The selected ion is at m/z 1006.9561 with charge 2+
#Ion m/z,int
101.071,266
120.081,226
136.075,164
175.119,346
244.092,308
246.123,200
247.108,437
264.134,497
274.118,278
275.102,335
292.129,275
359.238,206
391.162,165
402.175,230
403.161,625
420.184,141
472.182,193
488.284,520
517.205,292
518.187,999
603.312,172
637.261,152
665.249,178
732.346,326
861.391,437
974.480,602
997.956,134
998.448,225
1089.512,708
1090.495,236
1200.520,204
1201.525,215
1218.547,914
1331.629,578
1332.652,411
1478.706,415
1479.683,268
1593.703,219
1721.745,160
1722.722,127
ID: QYQDFLEDLEEDEAIR, 0.99
Mods: none
Elemental formula: C87H129N21O34
Theoretical neutral mass: 2011.9011 Da
Precursor error: -1.7 ppm
Backbone bonds with an ion: 13 of 15
From protein: 60S ribosomal export protein NMD3 (NMD3, Q96D46)
Protein's organism: Homo sapiens
Neutral mass: 2011.898 Da
Order not fixed by the main ion series: Q1-Y2, A14-I15
Assigned peaks: 518.19 b4-NH3 | 1218.55 y10 | 1089.51 y9 | 403.16 b3-NH3 | 974.48 y8 | 1331.63 y11 | 488.28 y4 | 264.13 a2 | 861.39 y7 | 1478.71 y12 | 175.12 y1 | 275.10 b2-NH3 | 732.35 y6 | 244.09 QD internal | 517.21 b4-H2O | 274.12 b2-H2O | 292.13 b2 | 101.07 a1 | 402.18 b3-H2O | 120.08 imm(F) | 998.45 p-NH3++ | 1593.70 y13 | 1201.53 y10-NH3 | 359.24 y3 | 1200.52 y10-H2O | 665.25 b5-NH3 | 603.31 y5 | 391.16 QDF internal | 136.08 imm(Y) | 420.18 b3 | 997.96 p-H2O++

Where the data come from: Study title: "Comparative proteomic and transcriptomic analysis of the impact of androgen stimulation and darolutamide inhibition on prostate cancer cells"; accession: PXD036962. The sample was sourced from Homo sapiens. Experimental condition: strain: VCaP; material: prostate cancer cell line. Enzyme: trypsin. Instrument: Q Exactive Plus; fragmentation: HCD.